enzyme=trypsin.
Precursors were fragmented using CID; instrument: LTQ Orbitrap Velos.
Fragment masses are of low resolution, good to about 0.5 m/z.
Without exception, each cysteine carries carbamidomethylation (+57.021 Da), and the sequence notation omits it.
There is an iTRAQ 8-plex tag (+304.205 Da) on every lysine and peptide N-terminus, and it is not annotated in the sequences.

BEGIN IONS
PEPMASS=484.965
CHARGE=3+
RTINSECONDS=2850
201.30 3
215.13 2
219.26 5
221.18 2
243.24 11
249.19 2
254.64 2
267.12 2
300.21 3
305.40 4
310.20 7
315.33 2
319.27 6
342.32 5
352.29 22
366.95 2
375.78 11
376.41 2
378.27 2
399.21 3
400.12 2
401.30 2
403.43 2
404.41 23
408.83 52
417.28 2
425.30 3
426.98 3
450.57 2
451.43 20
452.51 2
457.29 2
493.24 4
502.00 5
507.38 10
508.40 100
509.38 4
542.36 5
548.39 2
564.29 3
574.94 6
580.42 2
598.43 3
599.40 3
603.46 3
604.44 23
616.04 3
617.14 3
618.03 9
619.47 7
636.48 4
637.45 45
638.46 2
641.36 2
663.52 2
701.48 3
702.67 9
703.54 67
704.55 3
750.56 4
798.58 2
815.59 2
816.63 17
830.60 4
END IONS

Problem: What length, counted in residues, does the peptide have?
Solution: It contains 8 residues.

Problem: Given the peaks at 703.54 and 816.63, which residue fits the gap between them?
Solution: The distance between the peaks is 113.09, which fits the residue mass of leucine or isoleucine (L/I), 113.08.

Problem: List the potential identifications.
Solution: VAEVLEGK - 0.99

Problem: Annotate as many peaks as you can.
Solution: 352.29 -> b(4)^2; 375.78 -> y(4)^2; 404.41 -> b(1); 408.83 -> b(5)^2; 451.43 -> y(1); 452.51 -> y(1)+i; 508.40 -> y(2); 509.38 -> y(2)+i; 604.44 -> b(3); 619.47 -> y(3)-H2O; 637.45 -> y(3); 638.46 -> y(3)+i; 703.54 -> b(4); 704.55 -> b(4)+i; 750.56 -> y(4); 798.58 -> b(5)-H2O; 816.63 -> b(5)

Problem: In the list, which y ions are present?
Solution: y1, y2, y3 and y4.

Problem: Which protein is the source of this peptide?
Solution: Alanyl-tRNA editing protein Aarsd1 (Aarsd1, Q5XI97, Rattus norvegicus), residues 369 to 376 (other genes whose proteins hold it: 1).

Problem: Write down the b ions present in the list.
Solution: b1, b3, b4 and b5.